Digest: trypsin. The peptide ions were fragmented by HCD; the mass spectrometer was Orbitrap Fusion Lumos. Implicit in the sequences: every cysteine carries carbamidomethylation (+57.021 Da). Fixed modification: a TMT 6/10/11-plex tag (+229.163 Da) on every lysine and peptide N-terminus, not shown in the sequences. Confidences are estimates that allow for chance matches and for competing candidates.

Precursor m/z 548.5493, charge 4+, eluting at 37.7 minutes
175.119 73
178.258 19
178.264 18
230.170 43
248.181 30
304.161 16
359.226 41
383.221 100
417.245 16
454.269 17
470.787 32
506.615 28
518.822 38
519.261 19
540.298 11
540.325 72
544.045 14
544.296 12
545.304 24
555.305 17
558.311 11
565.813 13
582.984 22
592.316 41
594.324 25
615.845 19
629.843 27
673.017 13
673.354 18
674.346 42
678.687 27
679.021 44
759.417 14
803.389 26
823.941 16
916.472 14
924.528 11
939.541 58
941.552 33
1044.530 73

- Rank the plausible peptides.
  SSDRKDGALEEQIER (99%)

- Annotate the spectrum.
  b6+++ (383.221) | y9 (1044.530) | y1 (175.119) | cleaved tag (230.170) | y5 (674.346) | b12+++ (592.316) | b10+++ (506.615) | b8-NH3++ (629.843) | y6 (803.389) | b7-NH3++ (594.324) | y4 (545.304) | b3 (519.261) | y3 (417.245) | b11++ (823.941) | y2 (304.161) | y7 (916.472) | b10++ (759.417) | prec-H2O++++ (544.045) | b6-NH3++ (565.813) | prec-NH3++++ (544.296) | y12+++ (558.311)